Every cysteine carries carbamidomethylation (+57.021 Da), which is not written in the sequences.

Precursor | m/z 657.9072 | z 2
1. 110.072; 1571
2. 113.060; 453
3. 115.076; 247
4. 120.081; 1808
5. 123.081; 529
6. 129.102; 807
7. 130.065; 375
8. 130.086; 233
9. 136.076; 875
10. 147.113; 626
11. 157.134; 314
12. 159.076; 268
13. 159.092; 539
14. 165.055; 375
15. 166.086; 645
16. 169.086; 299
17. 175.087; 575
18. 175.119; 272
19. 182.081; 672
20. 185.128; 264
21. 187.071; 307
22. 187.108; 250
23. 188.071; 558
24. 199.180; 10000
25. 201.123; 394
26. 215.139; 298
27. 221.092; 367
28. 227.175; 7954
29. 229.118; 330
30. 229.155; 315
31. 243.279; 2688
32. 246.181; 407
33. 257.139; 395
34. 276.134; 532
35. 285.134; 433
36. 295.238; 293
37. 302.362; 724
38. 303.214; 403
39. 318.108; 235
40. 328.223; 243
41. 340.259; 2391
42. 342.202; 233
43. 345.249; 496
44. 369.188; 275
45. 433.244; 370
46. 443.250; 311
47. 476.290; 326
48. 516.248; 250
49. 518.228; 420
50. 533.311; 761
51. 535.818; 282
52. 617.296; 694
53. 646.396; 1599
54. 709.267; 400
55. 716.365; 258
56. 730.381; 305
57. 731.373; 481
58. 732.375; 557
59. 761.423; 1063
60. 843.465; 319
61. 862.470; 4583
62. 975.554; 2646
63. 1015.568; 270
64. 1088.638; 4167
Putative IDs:
  LILITDLGMVVK | very high
Modified residues: none | Elemental formula: C61H111N13O16S | Calculated monoisotopic mass: 1313.7992 Da | Share of listed intensity explained: 65% | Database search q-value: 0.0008
Peak labels:
199.180 → a2
227.175 → b2
862.470 → y8
1088.638 → y10
975.554 → y9
340.259 → b3
646.396 → y6
761.423 → y7
129.102 → y1-H2O
533.311 → y5
147.113 → y1
345.249 → y3
246.181 → y2
201.123 → DL-CO internal
229.118 → DL internal
476.290 → y4
229.155 → y2-NH3
443.250 → LITD internal
215.139 → IT internal
535.818 → y10-H2O^2+
328.223 → y3-NH3
130.086 → y1-NH3

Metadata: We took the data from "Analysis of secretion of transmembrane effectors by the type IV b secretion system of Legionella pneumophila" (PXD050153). Source species: Legionella pneumophila. Proteolysis: trypsin. MS2 spectra: HCD, acquired on Q Exactive.